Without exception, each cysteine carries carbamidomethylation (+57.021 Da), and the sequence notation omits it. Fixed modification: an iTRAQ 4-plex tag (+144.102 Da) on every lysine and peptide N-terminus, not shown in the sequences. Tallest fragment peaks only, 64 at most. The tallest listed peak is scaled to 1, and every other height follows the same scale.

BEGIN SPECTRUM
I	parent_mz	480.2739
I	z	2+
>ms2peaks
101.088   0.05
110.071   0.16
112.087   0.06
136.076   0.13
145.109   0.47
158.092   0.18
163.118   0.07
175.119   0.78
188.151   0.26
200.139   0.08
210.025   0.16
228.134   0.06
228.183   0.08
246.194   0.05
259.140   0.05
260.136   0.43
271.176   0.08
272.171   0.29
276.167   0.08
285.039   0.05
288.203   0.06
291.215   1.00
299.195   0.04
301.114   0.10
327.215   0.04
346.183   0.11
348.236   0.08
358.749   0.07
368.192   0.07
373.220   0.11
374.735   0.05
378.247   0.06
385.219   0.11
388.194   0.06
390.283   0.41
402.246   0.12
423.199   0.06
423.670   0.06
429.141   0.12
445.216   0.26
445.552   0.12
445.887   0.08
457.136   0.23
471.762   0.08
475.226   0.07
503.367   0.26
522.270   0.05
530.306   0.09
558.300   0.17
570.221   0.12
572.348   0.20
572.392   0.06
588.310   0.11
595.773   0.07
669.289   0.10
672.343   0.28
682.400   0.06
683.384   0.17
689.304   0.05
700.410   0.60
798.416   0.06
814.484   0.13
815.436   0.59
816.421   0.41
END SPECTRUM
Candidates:
  DQGINIR [99%]
Calculated monoisotopic mass: 958.5318 Da; Matched intensity: 39%; Bond coverage: 6 of 6; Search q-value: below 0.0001; Measured neutral mass: 958.533 Da; Order not shown by the fragments: none
Peak labels:
immonium R-17	112.087
tag ion	145.109
y1-17	158.092
y1	175.119
b1	260.136
y2-17	271.176
y2	288.203
y3-17	385.219
b2	388.194
y3	402.246
b3	445.216
parent-17^2+	471.762
a4	530.306
b4	558.300
y5	572.348
b5	672.343
y6-17	683.384
y6	700.410

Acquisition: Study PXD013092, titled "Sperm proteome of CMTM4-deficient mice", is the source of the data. Sample organism: Mus musculus. Sample details: material: sperm; itraq mix: Cmtm4 knockout and wild type. For digestion, trypsin was used. Analysis was carried out on Q Exactive.